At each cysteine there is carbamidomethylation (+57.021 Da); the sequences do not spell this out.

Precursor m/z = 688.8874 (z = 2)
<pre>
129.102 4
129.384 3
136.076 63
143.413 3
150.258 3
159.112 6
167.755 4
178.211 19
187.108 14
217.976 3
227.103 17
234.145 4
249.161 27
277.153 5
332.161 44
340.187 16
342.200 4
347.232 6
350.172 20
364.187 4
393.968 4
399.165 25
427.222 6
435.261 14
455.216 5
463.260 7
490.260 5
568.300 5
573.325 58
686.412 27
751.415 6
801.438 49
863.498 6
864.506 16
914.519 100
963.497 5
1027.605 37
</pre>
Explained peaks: 234.145 (y2 +SK) | 347.232 (y3 +I) | 573.325 (y5 +PE) | 686.412 (y6 +L) | 801.438 (y7 +D) | 914.519 (y8 +I) | 1027.605 (y9 +I) | 187.108 (b2 +VS) | 350.172 (b3 +Y) | 463.260 (b4 +I) | 129.102 (y1-H2O) | 332.161 (b3-H2O) | 159.112 (a2) | 435.261 (a4) | 227.103 (int. PE) | 249.161 (int. YI-CO) | 277.153 (int. YI) | 340.187 (int. LPE) | 364.187 (int. SYI) | 427.222 (int. PEIS) | 455.216 (int. DLPE) | 136.076 (immonium Y)
What it could be:
1. VSYIIDLPEISK [very strong, 99%]
Modified residues: none | Formula: C64H105N13O20 | Species: Trichoplusia ni | Observed mass: 1375.760 Da | Order taken from the database: V1-S2, P8-E9, S11-K12

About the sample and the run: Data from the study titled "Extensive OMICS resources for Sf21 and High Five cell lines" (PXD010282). The study's record names Spodoptera frugiperda and Trichoplusia ni. Sample details: strain: High Five; material: cells; extract: tryptic peptides, high pH reversed-phase prefractionated; method: MaxQuant Andromeda peak list, HCD FTMS. Protease for the digest: trypsin. Multiply charged fragments may be listed at their singly charged m/z, since the data were charge-deconvoluted.